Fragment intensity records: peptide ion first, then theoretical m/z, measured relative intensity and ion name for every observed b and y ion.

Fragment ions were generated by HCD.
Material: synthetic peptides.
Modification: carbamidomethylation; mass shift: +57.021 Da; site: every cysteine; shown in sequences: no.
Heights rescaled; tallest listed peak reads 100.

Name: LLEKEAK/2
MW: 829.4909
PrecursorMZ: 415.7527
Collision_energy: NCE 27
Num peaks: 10
147.113 100 y_1+
218.150 20 y_2+
227.175 30 b_2+
347.193 4 y_3+
359.211 24 y_6++
475.287 18 y_4+
604.330 93 y_5+
613.356 8 b_5+
684.393 7 b_6+
717.414 83 y_6+

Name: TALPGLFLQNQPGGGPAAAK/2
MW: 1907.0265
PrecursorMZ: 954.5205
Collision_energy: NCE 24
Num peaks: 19
147.113 3 y_1+
218.150 4 y_2+
289.187 3 y_3+
514.298 3 y_6+
553.334 4 b_6+
628.341 2 y_8+
700.403 4 b_7+
725.394 31 y_9+
811.936 100 y_17++
813.487 2 b_8+
853.453 4 y_10+
941.545 3 b_9+
967.496 11 y_11+
1055.588 2 b_10+
1095.554 10 y_12+
1183.647 5 b_11+
1208.638 11 y_13+
1355.707 13 y_14+
1622.865 6 y_17+

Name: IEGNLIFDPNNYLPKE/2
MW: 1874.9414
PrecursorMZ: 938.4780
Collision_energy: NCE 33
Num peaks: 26
148.060 1 y_1+
243.134 42 b_2+
276.155 23 y_2+
300.155 12 b_3+
373.208 100 y_3+
414.198 65 b_4+
486.292 23 y_4+
487.751 1 y_8++
527.282 33 b_5+
640.366 5 b_6+
649.356 4 y_5+
675.340 1 y_11++
763.398 3 y_6+
787.435 1 b_7+
877.441 1 y_7+
902.462 2 b_8+
974.494 45 y_8+
1089.521 11 y_9+
1227.600 1 b_11+
1236.589 23 y_10+
1349.674 12 y_11+
1390.664 1 b_12+
1462.758 2 y_12+
1503.748 1 b_13+
1576.801 1 y_13+
1633.822 2 y_14+

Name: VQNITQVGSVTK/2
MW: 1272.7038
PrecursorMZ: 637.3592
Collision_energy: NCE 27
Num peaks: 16
147.113 3 y_1+
228.134 55 b_2+
248.160 4 y_2+
342.177 33 b_3+
410.232 3 y_8++
455.261 11 b_4+
491.282 20 y_5+
556.309 3 b_5+
587.825 9 y_11++
590.351 12 y_6+
718.409 12 y_7+
783.436 3 b_7+
819.457 71 y_8+
932.541 19 y_9+
1046.584 100 y_10+
1174.643 3 y_11+